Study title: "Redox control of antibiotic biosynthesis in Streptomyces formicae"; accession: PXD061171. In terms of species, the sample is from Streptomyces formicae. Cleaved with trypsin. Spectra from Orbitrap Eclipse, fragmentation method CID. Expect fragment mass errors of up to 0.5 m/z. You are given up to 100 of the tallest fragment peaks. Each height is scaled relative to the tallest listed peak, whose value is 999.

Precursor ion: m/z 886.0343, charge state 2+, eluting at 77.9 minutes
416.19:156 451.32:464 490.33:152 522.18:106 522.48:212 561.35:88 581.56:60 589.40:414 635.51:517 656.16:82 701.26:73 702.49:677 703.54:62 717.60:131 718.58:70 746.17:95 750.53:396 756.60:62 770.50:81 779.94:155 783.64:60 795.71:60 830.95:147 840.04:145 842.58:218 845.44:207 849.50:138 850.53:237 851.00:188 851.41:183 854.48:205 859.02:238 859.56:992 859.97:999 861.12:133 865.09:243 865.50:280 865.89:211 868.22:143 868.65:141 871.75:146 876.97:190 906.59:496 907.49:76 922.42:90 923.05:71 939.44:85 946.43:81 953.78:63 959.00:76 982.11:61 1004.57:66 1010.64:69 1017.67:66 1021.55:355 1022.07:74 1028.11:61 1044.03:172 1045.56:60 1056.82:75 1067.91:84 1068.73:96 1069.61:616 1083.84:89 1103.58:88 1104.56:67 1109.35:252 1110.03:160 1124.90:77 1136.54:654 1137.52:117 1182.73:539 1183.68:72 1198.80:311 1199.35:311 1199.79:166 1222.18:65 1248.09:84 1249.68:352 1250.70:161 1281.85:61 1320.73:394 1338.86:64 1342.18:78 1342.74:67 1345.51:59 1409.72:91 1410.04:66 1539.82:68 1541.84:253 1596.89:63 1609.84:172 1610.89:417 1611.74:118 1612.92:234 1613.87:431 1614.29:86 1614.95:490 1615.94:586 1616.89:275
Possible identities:
* [TMTpro]-GQVLYGVDLAK[TMTpro], 99%
Modified residues: a TMTpro tag on the N-terminus and a TMTpro tag on K11
Chemical formula: C69[13C]14H137N15[15N]4O22
Calculated mass: 1770.0537 Da
Precursor mass error: +0.2 ppm
Protein: DNA primase (dnaG, A0A291Q7T4)
Protein's organism: Streptomyces formicae
Annotated peaks: b4+ = 702.49; b8+ = 1136.54; y7+ = 1069.61; y8+ = 1182.73; y3+ = 635.51; y6+ = 906.59; y1+ = 451.32; b3+ = 589.40; y4+ = 750.53; b10+ = 1320.73; b7+ = 1021.55; b9+ = 1249.68; b5+ = 865.50; y2+ = 522.48; parent-H2O++ = 876.97; b9+ iso1 = 1250.70; b2+ = 490.33; y5+ = 849.50; b8+ iso1 = 1137.52; y10+ = 1409.72; b6+ = 922.42; a3+ = 561.35; y6+ iso1 = 907.49; y8+ iso1 = 1183.68; b7-NH3+ = 1004.57; b4+ iso1 = 703.54; y9+ = 1281.85